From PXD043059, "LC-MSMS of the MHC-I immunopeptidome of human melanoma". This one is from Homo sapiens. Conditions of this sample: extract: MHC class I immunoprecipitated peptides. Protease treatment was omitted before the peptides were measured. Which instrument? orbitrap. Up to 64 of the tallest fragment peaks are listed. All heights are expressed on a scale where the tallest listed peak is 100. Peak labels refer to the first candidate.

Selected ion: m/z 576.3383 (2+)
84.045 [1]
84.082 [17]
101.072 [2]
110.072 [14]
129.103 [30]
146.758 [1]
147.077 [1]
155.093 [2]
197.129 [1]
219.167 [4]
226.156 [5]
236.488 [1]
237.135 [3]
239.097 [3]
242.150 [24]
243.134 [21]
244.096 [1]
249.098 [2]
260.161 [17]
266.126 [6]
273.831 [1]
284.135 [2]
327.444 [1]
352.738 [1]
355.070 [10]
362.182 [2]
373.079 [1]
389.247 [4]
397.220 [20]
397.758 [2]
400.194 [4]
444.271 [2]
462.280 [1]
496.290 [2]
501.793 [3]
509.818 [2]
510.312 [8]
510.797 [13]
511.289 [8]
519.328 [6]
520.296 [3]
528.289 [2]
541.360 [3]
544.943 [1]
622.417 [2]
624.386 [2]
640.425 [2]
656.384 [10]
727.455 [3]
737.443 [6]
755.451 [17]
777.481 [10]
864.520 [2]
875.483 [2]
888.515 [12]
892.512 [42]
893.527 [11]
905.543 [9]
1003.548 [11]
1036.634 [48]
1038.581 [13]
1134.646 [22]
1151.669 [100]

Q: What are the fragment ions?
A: 260.161 = y2; 397.220 = y3; 496.290 = y4; 624.386 = y5; 1036.634 = y8; 244.096 = b2; 400.194 = b3; 528.289 = b4; 656.384 = b5; 755.451 = b6; 892.512 = b7; 242.150 = y2-H2O; 243.134 = y2-NH3; 510.312 = y8-NH3++; 737.443 = b6-H2O; 875.483 = b7-NH3; 1003.548 = b8-NH3; 727.455 = a6; 864.520 = a7; 1151.669 = parent; 237.135 = int. VH; 266.126 = int. HQ; 541.360 = int. QRKK; 84.045 = immonium Q-NH3; 84.082 = immonium K-NH3; 101.072 = immonium Q; 110.072 = immonium H

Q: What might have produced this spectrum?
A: DQRKKVHQL [99%]

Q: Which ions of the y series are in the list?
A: y2, y3, y4, y5 and y8.